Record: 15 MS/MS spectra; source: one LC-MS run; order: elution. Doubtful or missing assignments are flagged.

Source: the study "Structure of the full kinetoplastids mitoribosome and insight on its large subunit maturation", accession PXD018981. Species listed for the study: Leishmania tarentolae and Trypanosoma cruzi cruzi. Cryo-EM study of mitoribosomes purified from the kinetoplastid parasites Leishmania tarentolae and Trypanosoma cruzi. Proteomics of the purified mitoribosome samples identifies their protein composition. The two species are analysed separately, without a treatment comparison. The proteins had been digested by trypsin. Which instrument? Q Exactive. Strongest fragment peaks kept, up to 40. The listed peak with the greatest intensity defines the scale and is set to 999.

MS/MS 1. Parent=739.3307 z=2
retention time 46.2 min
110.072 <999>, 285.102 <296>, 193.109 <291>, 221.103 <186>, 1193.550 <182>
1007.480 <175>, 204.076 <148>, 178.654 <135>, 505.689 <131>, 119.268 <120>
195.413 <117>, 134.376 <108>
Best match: HM(ox)ADGAAMSLSSQR
Confidence in the match: 60%
Peak labels:
110.072 <999> (immonium H), 285.102 <296> (b2), 193.109 <291> (unknown), 221.103 <186> (b2-CH4SO), 1193.550 <182> (y12)
1007.480 <175> (y10), 204.076 <148> (unknown), 178.654 <135> (unknown), 505.689 <131> (unknown), 119.268 <120> (unknown)
195.413 <117> (unknown), 134.376 <108> (unknown)

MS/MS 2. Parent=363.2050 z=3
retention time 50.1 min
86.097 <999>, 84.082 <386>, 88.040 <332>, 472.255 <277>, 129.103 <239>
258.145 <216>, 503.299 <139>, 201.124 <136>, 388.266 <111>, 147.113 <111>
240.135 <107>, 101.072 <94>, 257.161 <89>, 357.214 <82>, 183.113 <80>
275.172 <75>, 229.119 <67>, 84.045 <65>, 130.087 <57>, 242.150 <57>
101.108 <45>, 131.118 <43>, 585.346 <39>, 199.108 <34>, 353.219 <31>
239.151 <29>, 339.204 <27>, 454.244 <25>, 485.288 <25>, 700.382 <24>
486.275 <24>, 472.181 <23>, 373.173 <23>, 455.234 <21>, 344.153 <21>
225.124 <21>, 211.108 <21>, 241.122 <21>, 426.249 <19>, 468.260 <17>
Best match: KEVDLDLQK
Confidence in the match: 98%
From protein: pyruvate dehydrogenase (acetyl-transferring) (LtaPh_1813400, A0A640KF87)
Order not fixed by the main ion series: K1-E2, D4-L7
Peak labels:
86.097 <999> (immonium L/I), 84.082 <386> (immonium K-NH3), 88.040 <332> (immonium D), 472.255 <277> (unknown), 129.103 <239> (y1-H2O)
258.145 <216> (b2), 503.299 <139> (unknown), 201.124 <136> (internal EV-CO), 388.266 <111> (unknown), 147.113 <111> (y1)
240.135 <107> (b2-H2O), 101.072 <94> (immonium Q), 257.161 <89> (y2-H2O), 357.214 <82> (b3), 183.113 <80> (unknown)
275.172 <75> (y2), 229.119 <67> (internal EV), 84.045 <65> (immonium E-H2O), 130.087 <57> (y1-NH3), 242.150 <57> (internal LQ)
101.108 <45> (a1), 131.118 <43> (unknown), 585.346 <39> (unknown), 199.108 <34> (unknown), 353.219 <31> (unknown)
239.151 <29> (unknown), 339.204 <27> (b3-H2O), 454.244 <25> (unknown), 485.288 <25> (unknown), 700.382 <24> (unknown)
486.275 <24> (unknown), 472.181 <23> (unknown), 373.173 <23> (unknown), 455.234 <21> (unknown), 344.153 <21> (unknown)
225.124 <21> (unknown), 211.108 <21> (internal EV-H2O), 241.122 <21> (b2-NH3), 426.249 <19> (unknown), 468.260 <17> (unknown)

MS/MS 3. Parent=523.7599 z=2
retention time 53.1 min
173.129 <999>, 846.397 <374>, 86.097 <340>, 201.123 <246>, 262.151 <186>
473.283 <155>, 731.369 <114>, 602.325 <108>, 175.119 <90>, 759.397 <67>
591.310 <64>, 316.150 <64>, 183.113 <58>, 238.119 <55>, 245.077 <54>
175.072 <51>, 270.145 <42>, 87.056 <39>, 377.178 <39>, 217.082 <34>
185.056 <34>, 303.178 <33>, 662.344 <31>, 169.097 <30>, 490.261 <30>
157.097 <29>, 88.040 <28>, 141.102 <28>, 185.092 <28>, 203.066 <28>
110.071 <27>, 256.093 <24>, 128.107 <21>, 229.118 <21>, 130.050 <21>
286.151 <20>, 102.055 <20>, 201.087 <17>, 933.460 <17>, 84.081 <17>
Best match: SLDEEGLQR
Confidence in the match: 99%
From protein: Chromosome passenger complex (CPC) protein INCENP N terminal (LtaPh_3539500, A0A640KUY9)
Order not fixed by the main ion series: S1-L2, G6-L7
Peak labels:
173.129 <999> (a2), 846.397 <374> (y7), 86.097 <340> (immonium L/I), 201.123 <246> (b2), 262.151 <186> (unknown)
473.283 <155> (y4), 731.369 <114> (y6), 602.325 <108> (y5), 175.119 <90> (y1), 759.397 <67> (unknown)
591.310 <64> (unknown), 316.150 <64> (b3), 183.113 <58> (b2-H2O), 238.119 <55> (unknown), 245.077 <54> (internal DE)
175.072 <51> (unknown), 270.145 <42> (unknown), 87.056 <39> (unknown), 377.178 <39> (unknown), 217.082 <34> (internal DE-CO)
185.056 <34> (unknown), 303.178 <33> (y2), 662.344 <31> (unknown), 169.097 <30> (unknown), 490.261 <30> (unknown)
157.097 <29> (unknown), 88.040 <28> (immonium D), 141.102 <28> (unknown), 185.092 <28> (unknown), 203.066 <28> (unknown)
110.071 <27> (unknown), 256.093 <24> (unknown), 128.107 <21> (unknown), 229.118 <21> (internal LD), 130.050 <21> (unknown)
286.151 <20> (y2-NH3), 102.055 <20> (immonium E), 201.087 <17> (unknown), 933.460 <17> (unknown), 84.081 <17> (unknown)

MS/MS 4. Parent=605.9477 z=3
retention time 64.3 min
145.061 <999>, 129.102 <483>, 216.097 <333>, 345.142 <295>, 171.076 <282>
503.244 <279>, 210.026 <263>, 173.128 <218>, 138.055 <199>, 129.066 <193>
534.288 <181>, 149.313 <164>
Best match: SGAEAM(ox)ALWDKHC(cam)APR
Confidence in the match: 90%
From protein: Uncharacterized protein (LtaPh_3007200, A0A640KLP6)
Order not fixed by the main ion series: S1-G2, A5-H12, C13-R16
Peak labels:
145.061 <999> (b2), 129.102 <483> (unknown), 216.097 <333> (b3), 345.142 <295> (b4), 171.076 <282> (unknown)
503.244 <279> (y4), 210.026 <263> (unknown), 173.128 <218> (unknown), 138.055 <199> (unknown), 129.066 <193> (internal GA)
534.288 <181> (unknown), 149.313 <164> (unknown)

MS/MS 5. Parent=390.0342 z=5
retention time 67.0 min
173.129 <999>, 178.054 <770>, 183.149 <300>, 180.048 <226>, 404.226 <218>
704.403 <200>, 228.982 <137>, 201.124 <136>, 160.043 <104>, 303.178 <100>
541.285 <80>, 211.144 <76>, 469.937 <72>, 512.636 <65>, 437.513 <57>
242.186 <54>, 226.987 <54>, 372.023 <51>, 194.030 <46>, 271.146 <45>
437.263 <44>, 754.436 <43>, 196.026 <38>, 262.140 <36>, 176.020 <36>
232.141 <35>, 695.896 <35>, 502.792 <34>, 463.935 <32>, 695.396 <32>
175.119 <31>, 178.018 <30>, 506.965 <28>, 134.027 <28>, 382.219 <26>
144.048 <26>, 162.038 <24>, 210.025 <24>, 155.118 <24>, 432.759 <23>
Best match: TVPLKPQRPFKLHTAGR
Confidence in the match: 99%
From protein: pyruvate dehydrogenase (acetyl-transferring) (LtaPh_1813400, A0A640KF87)
Order not fixed by the main ion series: T1-V2, P3-L4, P6-L12
Peak labels:
173.129 <999> (a2), 178.054 <770> (unknown), 183.149 <300> (internal PL-CO), 180.048 <226> (unknown), 404.226 <218> (y4)
704.403 <200> (y12^2), 228.982 <137> (unknown), 201.124 <136> (b2), 160.043 <104> (unknown), 303.178 <100> (y3)
541.285 <80> (y5), 211.144 <76> (internal PL), 469.937 <72> (y12^3), 512.636 <65> (y13^3), 437.513 <57> (unknown)
242.186 <54> (internal LK), 226.987 <54> (unknown), 372.023 <51> (unknown), 194.030 <46> (unknown), 271.146 <45> (y5^2)
437.263 <44> (unknown), 754.436 <43> (internal PQRPFK), 196.026 <38> (unknown), 262.140 <36> (y5-H2O^2), 176.020 <36> (unknown)
232.141 <35> (y2), 695.896 <35> (y12-NH3^2), 502.792 <34> (unknown), 463.935 <32> (unknown), 695.396 <32> (y12-H2O^2)
175.119 <31> (y1), 178.018 <30> (unknown), 506.965 <28> (unknown), 134.027 <28> (unknown), 382.219 <26> (internal PQR)
144.048 <26> (unknown), 162.038 <24> (unknown), 210.025 <24> (unknown), 155.118 <24> (unknown), 432.759 <23> (unknown)

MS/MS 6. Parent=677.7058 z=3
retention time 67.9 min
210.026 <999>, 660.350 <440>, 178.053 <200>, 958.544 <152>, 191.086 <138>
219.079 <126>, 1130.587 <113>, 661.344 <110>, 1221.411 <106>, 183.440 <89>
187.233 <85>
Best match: M(ox)AAEKNVSLIGIKGTGGGVGR
Confidence in the match: 60%
Peak labels:
210.026 <999> (unknown), 660.350 <440> (y8), 178.053 <200> (unknown), 958.544 <152> (y11), 191.086 <138> (a2)
219.079 <126> (b2), 1130.587 <113> (b11), 661.344 <110> (unknown), 1221.411 <106> (unknown), 183.440 <89> (unknown)
187.233 <85> (unknown)

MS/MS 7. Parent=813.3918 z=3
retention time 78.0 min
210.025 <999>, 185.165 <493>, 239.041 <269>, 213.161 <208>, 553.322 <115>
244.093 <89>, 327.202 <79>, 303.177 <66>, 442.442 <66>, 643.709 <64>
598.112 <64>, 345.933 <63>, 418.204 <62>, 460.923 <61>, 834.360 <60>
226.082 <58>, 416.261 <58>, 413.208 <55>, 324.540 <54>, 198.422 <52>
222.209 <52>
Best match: LVNEGNDYNHSFSASHLHLQR
Confidence in the match: 90%
From protein: Large ribosomal subunit protein mL43 (LtaPh_3120200, A0A640KQ43)
Order not fixed by the main ion series: L1-V2, E4-L17, Q20-R21
Peak labels:
210.025 <999> (unknown), 185.165 <493> (a2), 239.041 <269> (unknown), 213.161 <208> (b2), 553.322 <115> (y4)
244.093 <89> (unknown), 327.202 <79> (b3), 303.177 <66> (y2), 442.442 <66> (unknown), 643.709 <64> (unknown)
598.112 <64> (unknown), 345.933 <63> (unknown), 418.204 <62> (unknown), 460.923 <61> (unknown), 834.360 <60> (unknown)
226.082 <58> (unknown), 416.261 <58> (y3), 413.208 <55> (unknown), 324.540 <54> (unknown), 198.422 <52> (unknown)
222.209 <52> (unknown)

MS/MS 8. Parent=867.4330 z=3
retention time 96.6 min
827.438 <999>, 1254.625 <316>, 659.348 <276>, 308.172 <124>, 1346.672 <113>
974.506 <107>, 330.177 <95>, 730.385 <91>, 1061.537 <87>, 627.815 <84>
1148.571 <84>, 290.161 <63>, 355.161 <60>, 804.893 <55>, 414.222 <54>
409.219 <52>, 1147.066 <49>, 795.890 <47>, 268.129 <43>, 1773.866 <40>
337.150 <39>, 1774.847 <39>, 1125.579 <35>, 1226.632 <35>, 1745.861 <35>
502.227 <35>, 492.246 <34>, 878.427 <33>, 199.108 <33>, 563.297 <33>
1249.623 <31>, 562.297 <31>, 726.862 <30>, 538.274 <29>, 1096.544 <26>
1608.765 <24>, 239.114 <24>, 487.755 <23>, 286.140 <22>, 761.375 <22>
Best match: GLHTFIRDNAEPTSSFPAPSAATGR
Confidence in the match: 99%
From protein: Uncharacterized protein (LtaPh_2719700, A0A640KKQ5)
Order not fixed by the main ion series: G1-H3, F5-A10, S20-R25
Peak labels:
827.438 <999> (y9), 1254.625 <316> (b11), 659.348 <276> (y7), 308.172 <124> (b3), 1346.672 <113> (y14)
974.506 <107> (y10), 330.177 <95> (y7^2), 730.385 <91> (y8), 1061.537 <87> (y11), 627.815 <84> (b11^2)
1148.571 <84> (y12), 290.161 <63> (b3-H2O), 355.161 <60> (unknown), 804.893 <55> (b15-H2O^2), 414.222 <54> (y9^2)
409.219 <52> (b4), 1147.066 <49> (y22^2), 795.890 <47> (unknown), 268.129 <43> (internal PTS-H2O), 1773.866 <40> (b16)
337.150 <39> (unknown), 1774.847 <39> (unknown), 1125.579 <35> (b10), 1226.632 <35> (a11), 1745.861 <35> (a16)
502.227 <35> (unknown), 492.246 <34> (unknown), 878.427 <33> (b16-H2O^2), 199.108 <33> (internal PT), 563.297 <33> (b10^2)
1249.623 <31> (y13), 562.297 <31> (y6), 726.862 <30> (b13^2), 538.274 <29> (b5-H2O), 1096.544 <26> (y21^2)
1608.765 <24> (b15-H2O), 239.114 <24> (internal HT), 487.755 <23> (y10^2), 286.140 <22> (internal PTS), 761.375 <22> (b14-H2O^2)

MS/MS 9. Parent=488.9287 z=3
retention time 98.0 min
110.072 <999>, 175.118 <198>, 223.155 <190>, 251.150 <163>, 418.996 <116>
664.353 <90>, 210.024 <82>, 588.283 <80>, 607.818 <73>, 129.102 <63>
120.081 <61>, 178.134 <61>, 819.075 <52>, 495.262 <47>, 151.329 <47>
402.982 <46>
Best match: HLDLLREFHER
Confidence in the match: 90%
Order not fixed by the main ion series: D3-E7, F8-E10
Peak labels:
110.072 <999> (immonium H), 175.118 <198> (y1), 223.155 <190> (a2), 251.150 <163> (b2), 418.996 <116> (unknown)
664.353 <90> (y10^2), 210.024 <82> (unknown), 588.283 <80> (y4), 607.818 <73> (y9^2), 129.102 <63> (unknown)
120.081 <61> (immonium F), 178.134 <61> (unknown), 819.075 <52> (unknown), 495.262 <47> (unknown), 151.329 <47> (unknown)
402.982 <46> (unknown)

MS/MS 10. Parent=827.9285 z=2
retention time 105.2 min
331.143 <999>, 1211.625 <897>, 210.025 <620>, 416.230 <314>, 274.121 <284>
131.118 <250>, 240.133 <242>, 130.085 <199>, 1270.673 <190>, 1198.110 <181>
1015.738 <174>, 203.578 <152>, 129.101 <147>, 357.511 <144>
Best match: LC(cam)GLPLEKSEAYFK
Confidence in the match: 60%
Peak labels:
331.143 <999> (b3), 1211.625 <897> (y10), 210.025 <620> (unknown), 416.230 <314> (unknown), 274.121 <284> (b2)
131.118 <250> (unknown), 240.133 <242> (unknown), 130.085 <199> (y1-NH3), 1270.673 <190> (unknown), 1198.110 <181> (unknown)
1015.738 <174> (unknown), 203.578 <152> (unknown), 129.101 <147> (y1-H2O), 357.511 <144> (unknown)

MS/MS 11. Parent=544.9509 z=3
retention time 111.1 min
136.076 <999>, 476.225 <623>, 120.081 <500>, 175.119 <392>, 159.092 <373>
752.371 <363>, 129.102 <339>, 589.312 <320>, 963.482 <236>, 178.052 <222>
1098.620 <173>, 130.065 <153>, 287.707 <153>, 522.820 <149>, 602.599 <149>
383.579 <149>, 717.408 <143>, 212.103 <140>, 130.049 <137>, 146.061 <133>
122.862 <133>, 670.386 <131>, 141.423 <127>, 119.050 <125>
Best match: KELGLEPNYLWDR
Confidence in the match: 90%
From protein: Uncharacterized protein (LtaPh_2117000, A0A640KFB9)
Order not fixed by the main ion series: K1-E6, P7-N8, W11-D12
Peak labels:
136.076 <999> (immonium Y), 476.225 <623> (y3), 120.081 <500> (unknown), 175.119 <392> (y1), 159.092 <373> (immonium W)
752.371 <363> (y5), 129.102 <339> (unknown), 589.312 <320> (y4), 963.482 <236> (y7), 178.052 <222> (unknown)
1098.620 <173> (unknown), 130.065 <153> (unknown), 287.707 <153> (unknown), 522.820 <149> (unknown), 602.599 <149> (unknown)
383.579 <149> (unknown), 717.408 <143> (unknown), 212.103 <140> (internal PN), 130.049 <137> (unknown), 146.061 <133> (unknown)
122.862 <133> (unknown), 670.386 <131> (b6), 141.423 <127> (unknown), 119.050 <125> (unknown)

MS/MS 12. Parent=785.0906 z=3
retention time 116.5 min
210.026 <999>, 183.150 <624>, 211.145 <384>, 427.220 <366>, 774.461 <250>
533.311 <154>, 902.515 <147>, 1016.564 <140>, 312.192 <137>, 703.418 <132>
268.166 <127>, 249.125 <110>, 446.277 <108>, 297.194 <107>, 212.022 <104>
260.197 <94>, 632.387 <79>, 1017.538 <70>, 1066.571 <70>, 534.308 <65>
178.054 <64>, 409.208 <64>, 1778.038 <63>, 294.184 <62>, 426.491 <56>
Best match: GLPLTDPAKTGANTNGAAAVSWLK
Confidence in the match: 90%
From protein: Uncharacterized protein (LtaPh_1507700, A0A640KDV4)
Order not fixed by the main ion series: G1-P3, L4-T14, G16-A17, L23-K24
Peak labels:
210.026 <999> (unknown), 183.150 <624> (unknown), 211.145 <384> (unknown), 427.220 <366> (internal PLTD), 774.461 <250> (y7)
533.311 <154> (y4), 902.515 <147> (y9), 1016.564 <140> (y10), 312.192 <137> (internal PLT), 703.418 <132> (y6)
268.166 <127> (b3), 249.125 <110> (unknown), 446.277 <108> (y3), 297.194 <107> (internal PAK), 212.022 <104> (unknown)
260.197 <94> (y2), 632.387 <79> (y5), 1017.538 <70> (unknown), 1066.571 <70> (unknown), 534.308 <65> (unknown)
178.054 <64> (unknown), 409.208 <64> (unknown), 1778.038 <63> (unknown), 294.184 <62> (internal PLT-H2O), 426.491 <56> (unknown)

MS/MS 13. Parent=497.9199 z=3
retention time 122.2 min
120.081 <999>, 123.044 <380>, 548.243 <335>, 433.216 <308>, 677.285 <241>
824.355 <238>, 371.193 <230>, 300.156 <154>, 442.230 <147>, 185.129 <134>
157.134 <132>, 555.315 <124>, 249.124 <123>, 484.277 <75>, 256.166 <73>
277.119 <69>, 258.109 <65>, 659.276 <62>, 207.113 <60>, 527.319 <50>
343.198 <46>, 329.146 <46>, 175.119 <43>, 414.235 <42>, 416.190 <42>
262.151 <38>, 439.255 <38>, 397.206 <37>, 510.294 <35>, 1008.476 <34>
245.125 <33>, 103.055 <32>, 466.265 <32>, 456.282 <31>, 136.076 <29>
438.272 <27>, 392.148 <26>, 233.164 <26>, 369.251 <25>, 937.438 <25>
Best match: LADAIAIFEDGNSR
Confidence in the match: 99%
From protein: Uncharacterized protein (LtaPh_1507700, A0A640KDV4)
Order not fixed by the main ion series: L1-A2, G11-N12
Peak labels:
120.081 <999> (immonium F), 123.044 <380> (unknown), 548.243 <335> (y5), 433.216 <308> (y4), 677.285 <241> (y6)
824.355 <238> (y7), 371.193 <230> (b4), 300.156 <154> (b3), 442.230 <147> (unknown), 185.129 <134> (b2)
157.134 <132> (a2), 555.315 <124> (b6), 249.124 <123> (internal FE-CO), 484.277 <75> (b5), 256.166 <73> (internal AIA)
277.119 <69> (internal FE), 258.109 <65> (internal ADA), 659.276 <62> (y6-H2O), 207.113 <60> (unknown), 527.319 <50> (a6)
343.198 <46> (a4), 329.146 <46> (unknown), 175.119 <43> (y1), 414.235 <42> (unknown), 416.190 <42> (y4-NH3)
262.151 <38> (y2), 439.255 <38> (unknown), 397.206 <37> (unknown), 510.294 <35> (unknown), 1008.476 <34> (y9)
245.125 <33> (y2-NH3), 103.055 <32> (unknown), 466.265 <32> (b5-H2O), 456.282 <31> (a5), 136.076 <29> (unknown)
438.272 <27> (unknown), 392.148 <26> (internal FED), 233.164 <26> (unknown), 369.251 <25> (internal AIAI), 937.438 <25> (y8)

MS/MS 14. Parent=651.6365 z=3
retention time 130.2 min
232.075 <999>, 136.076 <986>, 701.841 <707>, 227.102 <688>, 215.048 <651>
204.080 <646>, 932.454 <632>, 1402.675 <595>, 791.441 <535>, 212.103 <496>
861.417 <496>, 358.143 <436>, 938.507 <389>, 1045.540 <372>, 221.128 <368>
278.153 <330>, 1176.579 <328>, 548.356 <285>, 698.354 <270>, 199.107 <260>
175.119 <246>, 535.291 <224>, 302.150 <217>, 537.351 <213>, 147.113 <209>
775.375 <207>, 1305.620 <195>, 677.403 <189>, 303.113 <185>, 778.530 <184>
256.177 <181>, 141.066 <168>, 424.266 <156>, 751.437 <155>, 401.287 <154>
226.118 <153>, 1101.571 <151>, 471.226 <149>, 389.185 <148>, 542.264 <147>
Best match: AC(cam)ATFPEMLAYYKEMK
Confidence in the match: 99%
From protein: Uncharacterized protein (LtaPh_1504100, A0A640KC04)
Order not fixed by the main ion series: A1-C2, K13-E14
Peak labels:
232.075 <999> (b2), 136.076 <986> (immonium Y), 701.841 <707> (y11^2), 227.102 <688> (internal PE), 215.048 <651> (unknown)
204.080 <646> (a2), 932.454 <632> (y7), 1402.675 <595> (y11), 791.441 <535> (unknown), 212.103 <496> (unknown)
861.417 <496> (y6), 358.143 <436> (internal PEM), 938.507 <389> (unknown), 1045.540 <372> (y8), 221.128 <368> (unknown)
278.153 <330> (y2), 1176.579 <328> (y9), 548.356 <285> (unknown), 698.354 <270> (y5), 199.107 <260> (internal PE-CO)
175.119 <246> (unknown), 535.291 <224> (y4), 302.150 <217> (unknown), 537.351 <213> (unknown), 147.113 <209> (y1)
775.375 <207> (y12^2), 1305.620 <195> (y10), 677.403 <189> (unknown), 303.113 <185> (b3), 778.530 <184> (unknown)
256.177 <181> (unknown), 141.066 <168> (unknown), 424.266 <156> (unknown), 751.437 <155> (unknown), 401.287 <154> (unknown)
226.118 <153> (unknown), 1101.571 <151> (unknown), 471.226 <149> (internal PEML), 389.185 <148> (y3-H2O), 542.264 <147> (internal PEMLA)
Probably mixed in: RVPALLKPQQGGQQYFNEFLIR [z=4] - 175.119: y1; 256.177: b2; 401.287: y3; 424.266: b4; 537.351: b5; 548.356: y4; 677.403: y5; 778.530: b7; 791.441: y6; 938.507: y7; 1101.571: y8

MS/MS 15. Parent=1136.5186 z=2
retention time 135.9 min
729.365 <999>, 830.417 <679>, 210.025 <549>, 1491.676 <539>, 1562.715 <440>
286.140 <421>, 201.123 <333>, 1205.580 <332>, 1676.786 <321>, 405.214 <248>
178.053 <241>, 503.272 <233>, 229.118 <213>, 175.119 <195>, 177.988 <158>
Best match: DIGFYNAGDNFEVTPEAAWR
Confidence in the match: 99%
From protein: Mitochondrial RNA binding complex 1 subunit (LtaPh_2119400, A0A640KLW5)
Order not fixed by the main ion series: D1-I2, F4-Y5, G8-N10, F11-V13, P15-E16, A17-W19
Peak labels:
729.365 <999> (y6), 830.417 <679> (y7), 210.025 <549> (unknown), 1491.676 <539> (y13), 1562.715 <440> (y14)
286.140 <421> (b3), 201.123 <333> (a2), 1205.580 <332> (y10), 1676.786 <321> (y15), 405.214 <248> (unknown)
178.053 <241> (unknown), 503.272 <233> (y4), 229.118 <213> (b2), 175.119 <195> (y1), 177.988 <158> (unknown)